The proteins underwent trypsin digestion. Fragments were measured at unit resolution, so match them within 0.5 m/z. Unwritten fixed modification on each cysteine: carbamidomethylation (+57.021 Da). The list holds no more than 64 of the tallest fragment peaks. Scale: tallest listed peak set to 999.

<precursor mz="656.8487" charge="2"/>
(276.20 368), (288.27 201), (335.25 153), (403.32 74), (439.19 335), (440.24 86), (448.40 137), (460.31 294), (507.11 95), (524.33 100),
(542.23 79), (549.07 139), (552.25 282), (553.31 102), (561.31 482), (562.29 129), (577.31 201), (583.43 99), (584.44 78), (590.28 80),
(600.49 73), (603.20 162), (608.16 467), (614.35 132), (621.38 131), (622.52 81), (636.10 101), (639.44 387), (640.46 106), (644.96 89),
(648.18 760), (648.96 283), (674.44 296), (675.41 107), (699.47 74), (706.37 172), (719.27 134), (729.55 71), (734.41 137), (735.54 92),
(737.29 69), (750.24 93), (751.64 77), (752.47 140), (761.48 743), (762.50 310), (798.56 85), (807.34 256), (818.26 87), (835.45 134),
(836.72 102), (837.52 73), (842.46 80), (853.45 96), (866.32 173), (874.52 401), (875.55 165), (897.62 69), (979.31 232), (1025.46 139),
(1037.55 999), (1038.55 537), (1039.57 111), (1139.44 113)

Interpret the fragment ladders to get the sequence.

At charge 2+, a precursor m/z of 656.8487 gives a neutral mass of 1311.683 Da.

From the C-terminus, the y series, with water plus one proton (19.018) as its origin:
y2 288.27: +269.25 = a gap consistent with L/I + R
y3 403.32: +115.05 = D
y4 460.31: +56.99 = G
y5 561.31: +101.00 = T
y6 674.44: +113.13 = L/I
y7 761.48: +87.04 = S
y8 874.52: +113.04 = L/I
y9 1037.55: +163.03 = Y
Delta (MH+ - last y): 275.14 = a gap consistent with C(+57.02) + D, or F + K/Q, or K/Q + M(+15.99)

Reading the b ions from the N-terminus, with a proton (1.007) as the start:
b2 276.20: +275.19 = a gap consistent with C(+57.02) + D, or F + K/Q, or K/Q + M(+15.99)
b3 439.19: +162.99 = Y
b4 552.25: +113.06 = L/I
b5 639.44: +87.19 = S
b6 752.47: +113.03 = L/I
b7 853.45: +100.98 = T
b9 1025.46: +172.01 = a gap consistent with A + T, or D + G
Subtracting water and the last b ion from MH+: 269.22 = a gap consistent with L/I + R

That gives {275.19}YLSLTGD{269.25}; these steps do not settle the rest. Any L could be I.

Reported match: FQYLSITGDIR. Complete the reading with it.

275.19 Da is FQ, whose residues add up to 275.127.
269.25 Da is IR, whose residues add up to 269.185.
Its calculated mass is 1311.682 Da, and the precursor gives 1311.683.

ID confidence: secure, 99%
Peak assignments: 288.27 (y2+), 403.32 (y3+), 460.31 (y4+), 561.31 (y5+), 674.44 (y6+), 761.48 (y7+), 874.52 (y8+), 1037.55 (y9+), 583.43 (y10++), 276.20 (b2+), 439.19 (b3+), 552.25 (b4+), 639.44 (b5+), 752.47 (b6+), 853.45 (b7+), 1025.46 (b9+), 621.38 (b5-H2O+), 734.41 (b6-H2O+), 835.45 (b7-H2O+), 524.33 (a4+), 648.18 (precursor-H2O++), 440.24 (b3+ isotope), 553.31 (b4+ isotope), 562.29 (y5+ isotope), 640.46 (b5+ isotope), 675.41 (y6+ isotope), 762.50 (y7+ isotope), 875.55 (y8+ isotope), 1038.55 (y9+ isotope)